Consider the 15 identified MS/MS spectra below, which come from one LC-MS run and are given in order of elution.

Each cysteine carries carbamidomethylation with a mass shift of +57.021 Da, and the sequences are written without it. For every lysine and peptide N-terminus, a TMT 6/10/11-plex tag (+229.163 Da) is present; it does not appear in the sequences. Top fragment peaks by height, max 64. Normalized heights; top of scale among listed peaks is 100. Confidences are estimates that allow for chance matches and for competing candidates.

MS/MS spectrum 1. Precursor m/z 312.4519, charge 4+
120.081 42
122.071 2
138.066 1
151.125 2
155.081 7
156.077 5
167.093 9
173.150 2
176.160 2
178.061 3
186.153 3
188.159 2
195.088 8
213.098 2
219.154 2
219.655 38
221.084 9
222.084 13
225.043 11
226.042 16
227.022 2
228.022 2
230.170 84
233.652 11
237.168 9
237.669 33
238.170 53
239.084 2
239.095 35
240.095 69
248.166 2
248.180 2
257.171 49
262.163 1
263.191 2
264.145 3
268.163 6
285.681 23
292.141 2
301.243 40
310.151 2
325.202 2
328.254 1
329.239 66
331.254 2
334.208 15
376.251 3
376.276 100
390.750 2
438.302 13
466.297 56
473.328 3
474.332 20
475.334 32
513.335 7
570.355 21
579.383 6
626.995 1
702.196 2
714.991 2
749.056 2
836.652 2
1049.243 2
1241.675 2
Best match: VHLPGHK as its M+1 isotope
Probability: 99%
Matched peaks: 155.081 internal-PG, 167.093 internal-GH-CO, 195.088 internal-GH, 230.170 whole tag, 233.652 b2^2, 257.171 y2^2, 268.163 internal-LPG, 285.681 y3^2, 292.141 internal-PGH, 301.243 a1, 329.239 b1, 334.208 y4^2, 376.276 y1, 390.750 y5^2, 438.302 a2, 466.297 b2, 513.335 y2, 570.355 y3, 579.383 b3

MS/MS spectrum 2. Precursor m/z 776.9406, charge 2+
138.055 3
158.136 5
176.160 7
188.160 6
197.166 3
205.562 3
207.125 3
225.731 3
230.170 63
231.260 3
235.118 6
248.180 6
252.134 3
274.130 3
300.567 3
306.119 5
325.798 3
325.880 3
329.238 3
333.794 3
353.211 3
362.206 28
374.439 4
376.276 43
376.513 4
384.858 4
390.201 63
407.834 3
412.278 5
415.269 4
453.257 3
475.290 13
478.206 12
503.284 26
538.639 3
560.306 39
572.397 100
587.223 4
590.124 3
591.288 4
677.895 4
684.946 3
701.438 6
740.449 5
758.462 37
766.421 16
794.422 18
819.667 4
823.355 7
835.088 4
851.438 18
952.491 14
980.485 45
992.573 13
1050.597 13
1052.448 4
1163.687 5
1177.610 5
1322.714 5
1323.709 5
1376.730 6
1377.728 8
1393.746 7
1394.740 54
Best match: CLGPHGEPVK as its M+1 isotope
Probability: 99%
Matched peaks: 207.125 internal-PH-CO, 230.170 whole tag, 235.118 internal-PH, 362.206 a1, 376.276 y1, 390.201 b1, 475.290 a2, 503.284 b2, 560.306 b3, 572.397 y3, 701.438 y4, 740.449 y5-H2O, 758.462 y5, 766.421 a5, 794.422 b5, 851.438 b6, 952.491 a7, 980.485 b7, 992.573 y7

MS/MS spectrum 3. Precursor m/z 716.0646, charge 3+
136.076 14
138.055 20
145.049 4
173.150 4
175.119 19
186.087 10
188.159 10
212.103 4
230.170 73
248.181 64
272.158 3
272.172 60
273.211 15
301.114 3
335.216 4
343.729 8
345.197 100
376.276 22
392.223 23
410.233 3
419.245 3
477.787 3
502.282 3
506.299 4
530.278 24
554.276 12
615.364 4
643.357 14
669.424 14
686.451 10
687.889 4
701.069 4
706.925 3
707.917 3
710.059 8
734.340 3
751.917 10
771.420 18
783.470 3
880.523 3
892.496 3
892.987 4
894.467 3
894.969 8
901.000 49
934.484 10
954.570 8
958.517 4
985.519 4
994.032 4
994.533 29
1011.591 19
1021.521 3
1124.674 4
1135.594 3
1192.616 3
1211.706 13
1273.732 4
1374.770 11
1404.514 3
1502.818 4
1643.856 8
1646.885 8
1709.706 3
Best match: N[+0.9840]GQIQYSIGGPNPGRK as its M+1 isotope
Probability: 90%
Matched peaks: 136.076 imm. Y, 186.087 internal-GQ, 212.103 internal-PN, 230.170 whole tag, 335.216 y4-NH3^2, 343.729 y4^2, 345.197 b1, 376.276 y1, 477.787 y7^2, 502.282 a3, 506.299 y8^2, 530.278 b3, 615.364 a4, 643.357 b4, 669.424 y4-NH3, 686.451 y4, 687.889 y11^2, 710.059 prec-NH3^3, 751.917 y12^2, 771.420 b5, 783.470 y5-NH3, 880.523 y6-NH3, 901.000 y15^2, 934.484 b6, 954.570 y7, 1011.591 y8, 1021.521 b7, 1124.674 y9, 1211.706 y10, 1374.770 y11, 1502.818 y12

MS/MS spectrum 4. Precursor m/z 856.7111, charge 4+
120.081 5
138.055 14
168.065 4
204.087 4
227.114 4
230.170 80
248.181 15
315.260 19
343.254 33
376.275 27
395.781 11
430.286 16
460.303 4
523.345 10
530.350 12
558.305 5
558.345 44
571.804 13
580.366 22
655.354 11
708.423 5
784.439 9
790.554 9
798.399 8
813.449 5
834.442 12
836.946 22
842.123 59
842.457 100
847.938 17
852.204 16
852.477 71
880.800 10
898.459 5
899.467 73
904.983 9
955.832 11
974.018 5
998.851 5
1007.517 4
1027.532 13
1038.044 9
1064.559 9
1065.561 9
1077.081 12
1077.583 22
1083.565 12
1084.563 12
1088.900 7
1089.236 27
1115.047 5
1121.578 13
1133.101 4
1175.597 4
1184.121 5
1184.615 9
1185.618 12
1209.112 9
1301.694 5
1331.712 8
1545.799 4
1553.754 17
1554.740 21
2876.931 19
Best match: ISQPEDSRQPNNVIRQPLGPDGSQGFK as its M+1 isotope
Probability: 99%
Matched peaks: 120.081 imm. F, 230.170 whole tag, 315.260 a1, 343.254 b1, 376.275 y1, 430.286 b2, 523.345 y2, 530.350 a3, 558.345 b3, 571.804 b8^2, 580.366 y3, 655.354 b15^3, 708.423 y4, 784.439 b5, 798.399 b12^2, 842.123 y21^3, 842.457 y21^3+i, 847.938 b13^2, 852.204 prec-NH3^4, 852.477 y6, 899.467 b6, 955.832 y24^3, 974.018 b15-NH3^2, 1027.532 y26^3, 1038.044 b16-NH3^2, 1064.559 y8, 1065.561 y8+i, 1077.081 y18^2, 1077.583 y18^2+i, 1121.578 y9, 1331.712 y11

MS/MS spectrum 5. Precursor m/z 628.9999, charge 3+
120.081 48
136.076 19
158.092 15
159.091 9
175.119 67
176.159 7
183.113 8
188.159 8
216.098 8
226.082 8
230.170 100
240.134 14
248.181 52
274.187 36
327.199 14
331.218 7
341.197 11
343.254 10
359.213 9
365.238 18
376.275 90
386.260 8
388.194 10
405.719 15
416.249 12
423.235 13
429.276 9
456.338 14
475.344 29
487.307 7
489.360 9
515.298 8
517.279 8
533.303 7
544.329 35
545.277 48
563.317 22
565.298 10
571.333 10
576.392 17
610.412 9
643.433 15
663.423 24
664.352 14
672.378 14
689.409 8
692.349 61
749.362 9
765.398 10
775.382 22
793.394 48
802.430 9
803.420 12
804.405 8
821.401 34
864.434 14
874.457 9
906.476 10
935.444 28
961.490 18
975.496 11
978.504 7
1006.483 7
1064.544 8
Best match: EGEFTLSAMTSGIRR as its M+1 isotope
Probability: 99%
Matched peaks: 120.081 imm. F, 158.092 y1-NH3, 175.119 y1, 230.170 whole tag, 331.218 y2, 359.213 b1, 517.279 a3, 545.277 b3, 571.333 y5-NH3, 664.352 a4, 672.378 y6-NH3, 689.409 y6, 692.349 b4, 765.398 a5, 775.382 b5-H2O, 793.394 b5, 802.430 y7-H2O, 803.420 y7-NH3, 874.457 y8-NH3, 906.476 b6, 961.490 y9-NH3, 975.496 b7-H2O, 978.504 y9, 1064.544 b8

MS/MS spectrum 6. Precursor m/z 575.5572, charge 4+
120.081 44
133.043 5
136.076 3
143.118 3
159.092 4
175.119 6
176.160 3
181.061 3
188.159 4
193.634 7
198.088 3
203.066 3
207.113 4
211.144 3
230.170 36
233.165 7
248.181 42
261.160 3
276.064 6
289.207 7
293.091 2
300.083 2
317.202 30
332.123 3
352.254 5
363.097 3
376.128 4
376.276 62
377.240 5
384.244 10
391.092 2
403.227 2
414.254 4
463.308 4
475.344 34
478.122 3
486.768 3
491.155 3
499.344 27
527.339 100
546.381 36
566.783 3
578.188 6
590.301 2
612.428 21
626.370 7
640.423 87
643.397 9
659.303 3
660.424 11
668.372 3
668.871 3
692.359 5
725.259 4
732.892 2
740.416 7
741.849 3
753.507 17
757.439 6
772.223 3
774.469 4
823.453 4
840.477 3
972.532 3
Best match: SPLIIFSDCDM[+15.9949]NNAVK as its M+1 isotope
Probability: 90%
Matched peaks: 120.081 imm. F, 133.043 imm. C(cam), 203.066 internal-SD, 211.144 internal-PL, 230.170 whole tag, 233.165 internal-IF-CO, 261.160 internal-IF, 276.064 internal-DC, 289.207 a1, 317.202 b1, 363.097 internal-SDC, 376.128 internal-M[+15.9949]NN, 376.276 y1, 391.092 internal-DCD, 414.254 b2, 475.344 y2, 478.122 internal-SDCD, 491.155 internal-DM[+15.9949]NN, 499.344 a3, 527.339 b3, 546.381 y3, 612.428 a4, 640.423 b4, 643.397 y4-NH3, 660.424 y4, 753.507 b5, 757.439 y5-NH3, 774.469 y5, 972.532 y7-CH4SO

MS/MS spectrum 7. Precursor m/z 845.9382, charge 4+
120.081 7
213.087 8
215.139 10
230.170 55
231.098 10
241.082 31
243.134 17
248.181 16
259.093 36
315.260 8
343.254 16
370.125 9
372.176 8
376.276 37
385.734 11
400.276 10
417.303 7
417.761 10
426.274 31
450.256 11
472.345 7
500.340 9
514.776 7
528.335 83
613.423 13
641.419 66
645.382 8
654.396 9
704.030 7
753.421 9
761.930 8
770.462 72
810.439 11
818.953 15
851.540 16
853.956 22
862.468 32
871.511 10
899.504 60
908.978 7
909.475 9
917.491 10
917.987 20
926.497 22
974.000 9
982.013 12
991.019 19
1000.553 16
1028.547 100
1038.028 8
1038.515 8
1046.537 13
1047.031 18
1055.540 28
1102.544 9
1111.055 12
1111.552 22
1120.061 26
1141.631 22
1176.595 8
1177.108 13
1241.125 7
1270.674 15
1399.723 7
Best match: LGQLEEELEEEQSNSELLNDRYRK as its M+1 isotope
Probability: 99%
Matched peaks: 215.139 internal-LE-CO, 230.170 whole tag, 231.098 internal-EE-CO, 241.082 internal-EE-H2O, 243.134 internal-LE, 259.093 internal-EE, 315.260 a1, 343.254 b1, 372.176 internal-LEE, 376.276 y1, 400.276 b2, 417.761 y4-NH3^2, 426.274 y4^2, 500.340 a3, 528.335 b3, 613.423 a4, 641.419 b4, 645.382 y8-NH3^2, 704.030 y15^3, 761.930 y10^2, 770.462 b5, 810.439 y11-NH3^2, 818.953 y11^2, 851.540 y4, 853.956 y12-NH3^2, 862.468 y12^2, 871.511 a6, 899.504 b6, 917.491 y13-H2O^2, 917.987 y13-NH3^2, 926.497 y13^2, 982.013 y14-H2O^2, 991.019 y14^2, 1000.553 a7, 1028.547 b7, 1046.537 y15-H2O^2, 1047.031 y15-NH3^2, 1055.540 y15^2, 1111.055 y16-H2O^2, 1111.552 y16-NH3^2, 1120.061 y16^2, 1141.631 b8, 1176.595 y17^2, 1241.125 y18^2, 1270.674 b9, 1399.723 b10

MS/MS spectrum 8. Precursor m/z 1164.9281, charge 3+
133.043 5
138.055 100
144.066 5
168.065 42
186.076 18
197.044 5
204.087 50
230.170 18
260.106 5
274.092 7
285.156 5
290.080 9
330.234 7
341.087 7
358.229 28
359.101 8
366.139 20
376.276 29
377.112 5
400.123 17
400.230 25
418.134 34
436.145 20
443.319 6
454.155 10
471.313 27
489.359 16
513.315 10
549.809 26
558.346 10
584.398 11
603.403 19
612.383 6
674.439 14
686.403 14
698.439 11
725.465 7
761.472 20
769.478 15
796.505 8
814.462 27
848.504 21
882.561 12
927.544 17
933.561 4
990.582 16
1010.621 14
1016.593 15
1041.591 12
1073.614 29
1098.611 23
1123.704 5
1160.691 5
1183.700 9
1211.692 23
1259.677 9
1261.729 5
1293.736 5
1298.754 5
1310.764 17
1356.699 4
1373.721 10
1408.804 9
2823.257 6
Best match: QLSQQLNGLVCESATCVNGEGPASSANLK as its M+2 isotope
Probability: 98%
Matched peaks: 133.043 imm. C(cam), 230.170 whole tag, 260.106 internal-VC, 285.156 internal-LNG, 290.080 internal-CE, 330.234 a1, 358.229 b1, 359.101 internal-CES-H2O, 376.276 y1, 377.112 internal-CES, 443.319 a2, 471.313 b2, 489.359 y2, 558.346 b3, 603.403 y3, 674.439 y4, 686.403 b4, 761.472 y5, 814.462 b5, 848.504 y6, 927.544 b6, 1016.593 y8, 1041.591 b7, 1073.614 y9, 1098.611 b8, 1183.700 a9, 1211.692 b9, 1259.677 y11, 1293.736 b10-NH3, 1310.764 b10, 1356.699 y12-NH3, 1373.721 y12

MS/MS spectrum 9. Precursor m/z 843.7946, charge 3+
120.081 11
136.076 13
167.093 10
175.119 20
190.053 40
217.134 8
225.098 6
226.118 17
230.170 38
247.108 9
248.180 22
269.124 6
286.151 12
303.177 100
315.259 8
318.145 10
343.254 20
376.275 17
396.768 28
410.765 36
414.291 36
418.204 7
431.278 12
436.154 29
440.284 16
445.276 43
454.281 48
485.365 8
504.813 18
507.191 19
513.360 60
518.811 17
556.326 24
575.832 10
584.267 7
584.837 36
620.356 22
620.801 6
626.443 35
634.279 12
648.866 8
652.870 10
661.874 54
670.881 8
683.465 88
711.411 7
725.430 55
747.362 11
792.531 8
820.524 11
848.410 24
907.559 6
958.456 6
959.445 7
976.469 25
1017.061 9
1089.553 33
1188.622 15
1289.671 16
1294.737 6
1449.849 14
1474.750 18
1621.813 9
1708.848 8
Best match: IAVIGHSFGGATVIQTLSEDQR as its M+1 isotope
Probability: 99%
Matched peaks: 120.081 imm. F, 175.119 y1, 225.098 internal-HS, 230.170 whole tag, 286.151 y2-NH3, 303.177 y2, 315.259 a1, 343.254 b1, 410.765 b6^2, 414.291 b2, 418.204 y3, 445.276 b7-H2O^2, 454.281 b7^2, 485.365 a3, 513.360 b3, 518.811 b8-H2O^2, 556.326 b9^2, 575.832 b10-H2O^2, 584.837 b10^2, 620.356 b11^2, 626.443 b4, 634.279 y5, 661.874 b12-H2O^2, 670.881 b12^2, 683.465 b5, 711.411 b13-H2O^2, 747.362 y6, 792.531 a6, 820.524 b6, 848.410 y7, 907.559 b7, 958.456 y8-H2O, 959.445 y8-NH3, 976.469 y8, 1089.553 y9, 1188.622 y10, 1289.671 y11, 1474.750 y14, 1621.813 y15, 1708.848 y16

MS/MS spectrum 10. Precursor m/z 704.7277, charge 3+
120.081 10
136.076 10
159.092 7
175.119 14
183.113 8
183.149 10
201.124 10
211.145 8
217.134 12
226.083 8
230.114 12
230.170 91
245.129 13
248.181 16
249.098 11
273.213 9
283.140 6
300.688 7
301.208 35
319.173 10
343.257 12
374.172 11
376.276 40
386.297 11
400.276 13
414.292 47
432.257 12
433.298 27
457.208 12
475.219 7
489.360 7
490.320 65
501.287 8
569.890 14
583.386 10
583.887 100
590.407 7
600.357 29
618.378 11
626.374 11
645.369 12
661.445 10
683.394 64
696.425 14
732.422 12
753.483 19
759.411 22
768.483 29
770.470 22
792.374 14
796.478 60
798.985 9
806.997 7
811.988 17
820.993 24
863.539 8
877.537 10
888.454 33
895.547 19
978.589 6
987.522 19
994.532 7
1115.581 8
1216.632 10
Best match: IGPEGLVTQVENGGVLGSR as its M+1 isotope
Probability: 99%
Matched peaks: 175.119 y1, 230.170 whole tag, 319.173 y3, 343.257 b1, 400.276 b2, 432.257 y4, 626.374 b4, 645.369 y7, 683.394 b5, 759.411 y8, 768.483 a6, 796.478 b6, 877.537 b7-H2O, 888.454 y9, 895.547 b7, 978.589 b8-H2O, 987.522 y10, 1115.581 y11, 1216.632 y12

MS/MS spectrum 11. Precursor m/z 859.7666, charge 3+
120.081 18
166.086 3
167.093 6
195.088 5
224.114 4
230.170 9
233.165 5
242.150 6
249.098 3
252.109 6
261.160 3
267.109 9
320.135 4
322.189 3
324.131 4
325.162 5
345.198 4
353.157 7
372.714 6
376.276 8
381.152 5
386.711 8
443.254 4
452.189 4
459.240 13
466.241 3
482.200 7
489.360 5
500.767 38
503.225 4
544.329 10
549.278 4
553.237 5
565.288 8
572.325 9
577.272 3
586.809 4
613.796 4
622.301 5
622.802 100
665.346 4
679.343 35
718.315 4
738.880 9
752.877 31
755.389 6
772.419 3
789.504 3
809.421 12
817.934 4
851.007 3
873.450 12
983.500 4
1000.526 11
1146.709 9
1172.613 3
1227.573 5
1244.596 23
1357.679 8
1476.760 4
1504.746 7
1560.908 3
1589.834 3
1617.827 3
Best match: ARGEELDEDLFLQLTGGHEAF as its M+1 isotope
Probability: 99%
Matched peaks: 120.081 imm. F, 166.086 y1, 167.093 internal-GH-CO, 195.088 internal-GH, 230.170 whole tag, 233.165 internal-LF-CO, 242.150 internal-LQ, 249.098 internal-HE-H2O, 252.109 internal-GGH, 261.160 internal-LF, 267.109 internal-HE, 322.189 b4^2, 324.131 internal-GHE, 353.157 internal-TGGH, 381.152 internal-GGHE, 386.711 b5^2, 443.254 b6^2, 500.767 b7^2, 503.225 y4, 565.288 b8^2, 613.796 b9-H2O^2, 622.802 b9^2, 679.343 b10^2, 718.315 y7, 752.877 b11^2, 755.389 b5-NH3, 772.419 b5, 809.421 b12^2, 873.450 b13^2, 983.500 b7-NH3, 1000.526 b7, 1227.573 b9-NH3, 1244.596 b9, 1357.679 b10, 1476.760 a11, 1504.746 b11, 1589.834 a12, 1617.827 b12

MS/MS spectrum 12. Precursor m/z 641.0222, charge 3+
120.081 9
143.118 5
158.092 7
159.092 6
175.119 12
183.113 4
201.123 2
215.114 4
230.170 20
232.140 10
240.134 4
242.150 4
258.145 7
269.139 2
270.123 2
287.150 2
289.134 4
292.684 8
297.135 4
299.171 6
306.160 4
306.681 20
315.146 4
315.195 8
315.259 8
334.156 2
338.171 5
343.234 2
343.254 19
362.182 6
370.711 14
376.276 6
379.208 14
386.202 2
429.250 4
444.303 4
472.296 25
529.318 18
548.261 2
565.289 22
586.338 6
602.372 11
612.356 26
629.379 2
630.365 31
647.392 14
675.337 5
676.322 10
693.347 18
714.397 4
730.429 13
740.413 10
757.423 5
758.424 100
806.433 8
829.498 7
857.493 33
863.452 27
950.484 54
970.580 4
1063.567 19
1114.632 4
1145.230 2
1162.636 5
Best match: IEGTQVLSGIQWFGR as its M+1 isotope
Probability: 99%
Matched peaks: 120.081 imm. F, 158.092 y1-NH3, 159.092 imm. W, 175.119 y1, 183.113 internal-LS-H2O, 201.123 internal-LS, 215.114 y2-NH3, 230.170 whole tag, 232.140 y2, 240.134 internal-LSG-H2O, 242.150 internal-IQ, 258.145 internal-LSG, 287.150 internal-QW-CO, 299.171 internal-GIQ, 306.160 internal-WF-CO, 315.146 internal-QW, 315.259 a1, 334.156 internal-WF, 343.254 b1, 362.182 y3-NH3, 379.208 y3, 386.202 internal-GTQV, 444.303 a2, 472.296 b2, 529.318 b3, 548.261 y4-NH3, 565.289 y4, 602.372 a4, 612.356 b4-H2O, 630.365 b4, 676.322 y5-NH3, 693.347 y5, 730.429 a5, 740.413 b5-H2O, 758.424 b5, 806.433 y6, 829.498 a6, 857.493 b6, 863.452 y7, 950.484 y8, 970.580 b7, 1063.567 y9, 1114.632 b9, 1162.636 y10

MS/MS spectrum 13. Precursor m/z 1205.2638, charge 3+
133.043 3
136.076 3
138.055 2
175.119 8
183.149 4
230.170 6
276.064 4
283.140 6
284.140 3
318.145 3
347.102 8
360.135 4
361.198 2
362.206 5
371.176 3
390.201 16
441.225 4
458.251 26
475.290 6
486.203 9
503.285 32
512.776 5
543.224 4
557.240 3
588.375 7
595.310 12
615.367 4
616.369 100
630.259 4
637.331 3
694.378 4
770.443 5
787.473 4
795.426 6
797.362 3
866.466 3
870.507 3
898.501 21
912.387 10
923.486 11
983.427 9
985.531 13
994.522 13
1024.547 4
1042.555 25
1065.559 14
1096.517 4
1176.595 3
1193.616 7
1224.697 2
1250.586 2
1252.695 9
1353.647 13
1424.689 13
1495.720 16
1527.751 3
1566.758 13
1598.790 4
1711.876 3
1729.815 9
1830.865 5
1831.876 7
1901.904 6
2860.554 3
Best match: CLLPGQSGPLCDALATYAAACQAAGATVHPWR as its M+1 isotope
Probability: 99%
Matched peaks: 133.043 imm. C(cam), 136.076 imm. Y, 175.119 y1, 230.170 whole tag, 276.064 internal-CD, 283.140 internal-PGQ, 284.140 internal-PW, 347.102 internal-CDA, 360.135 internal-ACQ, 361.198 y2, 362.206 a1, 371.176 internal-PLC, 390.201 b1, 441.225 y3-NH3, 458.251 y3, 475.290 a2, 486.203 internal-PLCD, 503.285 b2, 557.240 internal-PLCDA, 588.375 a3, 595.310 y4, 616.369 b3, 694.378 y5, 770.443 b5, 795.426 y6, 866.466 y7, 870.507 a6, 898.501 b6, 923.486 y8, 985.531 b7, 994.522 y9, 1024.547 b8-H2O, 1042.555 b8, 1065.559 y10, 1176.595 y11-NH3, 1193.616 y11, 1224.697 a10, 1252.695 b10, 1353.647 y12, 1424.689 y13, 1495.720 y14, 1527.751 b12, 1566.758 y15, 1598.790 b13, 1711.876 b14, 1729.815 y16, 1830.865 y17, 1831.876 y17+i, 1901.904 y18

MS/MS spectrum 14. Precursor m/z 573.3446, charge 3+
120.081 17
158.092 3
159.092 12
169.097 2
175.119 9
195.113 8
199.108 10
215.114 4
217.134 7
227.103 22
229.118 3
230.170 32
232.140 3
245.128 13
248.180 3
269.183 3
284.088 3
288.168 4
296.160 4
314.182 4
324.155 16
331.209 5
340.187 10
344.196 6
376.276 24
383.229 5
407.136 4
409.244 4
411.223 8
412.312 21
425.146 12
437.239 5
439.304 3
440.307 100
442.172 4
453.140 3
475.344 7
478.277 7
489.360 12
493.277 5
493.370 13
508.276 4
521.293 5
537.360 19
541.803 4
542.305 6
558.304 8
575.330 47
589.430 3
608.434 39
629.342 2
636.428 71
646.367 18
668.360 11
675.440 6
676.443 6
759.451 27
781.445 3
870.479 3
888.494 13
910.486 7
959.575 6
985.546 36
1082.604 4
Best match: PLPVPPELAPFVGR
Probability: 99%
Matched peaks: 120.081 imm. F, 158.092 y1-NH3, 169.097 internal-AP, 175.119 y1, 195.113 internal-PP, 199.108 internal-PE-CO, 215.114 y2-NH3, 217.134 internal-PF-CO, 227.103 internal-PE, 230.170 whole tag, 232.140 y2, 245.128 internal-PF, 288.168 y5^2, 314.182 y3-NH3, 324.155 internal-PPE, 331.209 y3, 340.187 internal-PEL, 344.196 internal-PFV, 411.223 internal-PELA, 412.312 a2, 437.239 internal-PPEL, 440.307 b2, 478.277 y4, 493.277 y9^2, 508.276 internal-PPELA, 537.360 b3, 541.803 y10^2, 558.304 y5-NH3, 575.330 y5, 608.434 a4, 629.342 y6-NH3, 636.428 b4, 646.367 y6, 759.451 y7, 870.479 y8-H2O, 888.494 y8, 959.575 b7, 985.546 y9, 1082.604 y10

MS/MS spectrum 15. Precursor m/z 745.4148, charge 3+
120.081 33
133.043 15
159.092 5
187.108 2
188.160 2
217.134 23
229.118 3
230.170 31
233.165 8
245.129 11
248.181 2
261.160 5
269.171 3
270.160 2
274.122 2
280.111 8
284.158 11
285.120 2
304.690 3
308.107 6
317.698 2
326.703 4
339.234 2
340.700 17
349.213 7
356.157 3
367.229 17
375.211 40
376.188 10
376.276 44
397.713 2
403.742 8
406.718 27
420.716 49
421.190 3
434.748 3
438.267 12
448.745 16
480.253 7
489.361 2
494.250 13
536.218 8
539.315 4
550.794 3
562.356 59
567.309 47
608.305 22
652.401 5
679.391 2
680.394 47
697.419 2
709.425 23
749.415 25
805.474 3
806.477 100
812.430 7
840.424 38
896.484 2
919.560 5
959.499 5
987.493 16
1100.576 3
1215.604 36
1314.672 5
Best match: HAELCFLDVIPFWK as its M+1 isotope
Probability: 99%
Matched peaks: 120.081 imm. F, 133.043 imm. C(cam), 159.092 imm. W, 217.134 internal-PF-CO, 229.118 internal-LD, 230.170 whole tag, 233.165 internal-FL-CO, 245.129 internal-PF, 261.160 internal-FL, 274.122 internal-LC, 280.111 internal-CF-CO, 284.158 b3^2, 308.107 internal-CF, 339.234 a1, 340.700 b4^2, 367.229 b1, 376.188 internal-FLD, 376.276 y1, 403.742 y4^2, 420.716 b5^2, 421.190 internal-LCF, 438.267 b2, 494.250 b6^2, 536.218 internal-CFLD, 539.315 a3, 550.794 b7^2, 562.356 y2, 567.309 b3, 608.305 b8^2, 652.401 a4, 680.394 b4, 709.425 y3, 806.477 y4, 812.430 a5, 840.424 b5, 919.560 y5, 959.499 a6, 987.493 b6, 1100.576 b7, 1215.604 b8, 1314.672 b9

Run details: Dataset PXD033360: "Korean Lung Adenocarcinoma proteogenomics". The biological source of the sample is Homo sapiens. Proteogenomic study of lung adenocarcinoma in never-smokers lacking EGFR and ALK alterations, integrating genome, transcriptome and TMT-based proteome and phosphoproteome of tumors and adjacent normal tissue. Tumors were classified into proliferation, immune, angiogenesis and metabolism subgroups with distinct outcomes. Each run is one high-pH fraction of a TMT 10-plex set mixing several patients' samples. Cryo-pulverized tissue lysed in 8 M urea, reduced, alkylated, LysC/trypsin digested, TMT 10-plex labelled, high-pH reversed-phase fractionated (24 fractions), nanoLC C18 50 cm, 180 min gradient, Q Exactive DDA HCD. Experimental condition: material: lung tissue; clinical group: never-smoker lung adenocarcinoma without EGFR or ALK alteration; extract: tryptic peptides, high-pH reversed-phase fraction, global proteome; fraction: 19. Proteins were cut into peptides with trypsin. The fragmentation method was HCD, and the measurements were made on Q Exactive.